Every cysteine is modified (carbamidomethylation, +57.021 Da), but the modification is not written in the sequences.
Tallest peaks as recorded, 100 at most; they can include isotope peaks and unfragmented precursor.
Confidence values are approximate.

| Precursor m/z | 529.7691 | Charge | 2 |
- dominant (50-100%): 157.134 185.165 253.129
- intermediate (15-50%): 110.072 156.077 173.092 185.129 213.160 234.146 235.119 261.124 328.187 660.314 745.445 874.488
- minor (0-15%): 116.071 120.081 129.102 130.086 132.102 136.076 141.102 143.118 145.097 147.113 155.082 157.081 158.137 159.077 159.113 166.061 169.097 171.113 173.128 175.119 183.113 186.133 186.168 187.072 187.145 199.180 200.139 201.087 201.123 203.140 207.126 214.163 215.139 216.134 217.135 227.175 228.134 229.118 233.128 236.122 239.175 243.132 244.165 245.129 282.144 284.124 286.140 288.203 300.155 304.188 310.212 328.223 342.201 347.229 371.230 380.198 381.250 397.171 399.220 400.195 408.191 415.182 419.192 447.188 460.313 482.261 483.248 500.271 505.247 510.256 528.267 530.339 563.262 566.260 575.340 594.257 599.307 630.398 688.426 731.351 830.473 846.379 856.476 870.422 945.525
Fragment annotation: 110.072 H immonium | 120.081 F immonium | 136.076 Y immonium | 156.077 y1 | 157.081 y1 iso1 | 185.165 a2 | 186.168 a2 iso1 | 213.160 b2 | 214.163 b2 iso1 | 235.119 y2-H2O | 236.122 y2-H2O iso1 | 253.129 y2 | 284.124 internal DAP | 300.155 internal IDA | 328.187 b3 | 371.230 a4 | 399.220 b4 | 400.195 y3 | 408.191 internal PYF | 447.188 internal DAPY | 505.247 internal PYFP | 563.262 y4 | 660.314 y5 | 731.351 y6 | 846.379 y7
Call: VIDAPYFPH - very high
Chemical formula: C52H71N11O13
Monoisotopic mass: 1057.5233 Da
Error: +0.3 ppm
Share of listed intensity explained: 47%
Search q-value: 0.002
Source protein: Ran GTPase-activating protein 1-like (LOC118280961, A0A9R0F2E7)
Residues: 534-542
Neutral mass: 1057.524 Da

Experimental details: The study's record names Spodoptera frugiperda and Trichoplusia ni. Conditions of this sample: strain: Sf21; material: cells; extract: tryptic peptides, high pH reversed-phase prefractionated; method: MaxQuant Andromeda peak list, HCD FTMS. For digestion, trypsin was used. Processing: isotope clusters collapsed and converted to charge 1; other peaks left as measured.